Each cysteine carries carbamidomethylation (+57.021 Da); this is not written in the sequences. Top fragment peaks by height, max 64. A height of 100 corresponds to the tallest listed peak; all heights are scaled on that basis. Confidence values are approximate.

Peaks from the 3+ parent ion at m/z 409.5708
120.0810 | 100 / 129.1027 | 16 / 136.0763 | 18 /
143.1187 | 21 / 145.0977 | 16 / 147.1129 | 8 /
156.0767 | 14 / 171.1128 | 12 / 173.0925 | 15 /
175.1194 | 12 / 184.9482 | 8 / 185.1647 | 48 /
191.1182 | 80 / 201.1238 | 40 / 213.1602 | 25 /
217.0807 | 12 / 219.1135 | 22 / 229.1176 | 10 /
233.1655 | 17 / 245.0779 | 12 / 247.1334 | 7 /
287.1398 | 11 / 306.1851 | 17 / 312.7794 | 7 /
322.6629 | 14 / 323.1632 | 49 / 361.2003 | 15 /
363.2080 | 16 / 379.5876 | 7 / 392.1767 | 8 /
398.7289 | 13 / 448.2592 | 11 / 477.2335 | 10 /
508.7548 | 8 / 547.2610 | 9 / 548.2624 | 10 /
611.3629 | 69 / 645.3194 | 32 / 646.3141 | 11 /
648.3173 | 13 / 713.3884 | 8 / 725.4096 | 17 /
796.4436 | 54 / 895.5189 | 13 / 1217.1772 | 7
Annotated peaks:
y(1) 147.1129
y(5) 611.3629
y(5)²⁺ 306.1851
y(6) 725.4096
y(6)²⁺ 363.2080
y(7) 796.4436
y(7)²⁺ 398.7289
y(8) 895.5189
y(8)²⁺ 448.2592
b(2) 219.1135
y(1)-H2O 129.1027
a(2) 191.1182
internal VA-CO 143.1187
internal VA 171.1128
internal IV-CO 185.1647
internal IV 213.1602
F immonium 120.0810
Best hit: AFIVANPNRPK [0.99]
PTMs: none
Elemental formula: C56H91N17O14
Monoisotopic mass: 1225.6931 Da
Explained intensity: 58%
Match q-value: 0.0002
Precursor neutral mass: 1225.691 Da
Order not shown by the fragments: A1-F2, P7-P10

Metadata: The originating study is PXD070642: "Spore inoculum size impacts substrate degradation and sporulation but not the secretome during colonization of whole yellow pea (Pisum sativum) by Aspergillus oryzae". The study's record names Lathyrus oleraceus and Aspergillus oryzae RIB40. The sample: material: aqueous extract of colonized pea; time: 7 days; medium: whole yellow pea (solid-state fermentation). Proteins were cut into peptides with trypsin. Note that the instrument was Orbitrap Exploris 480.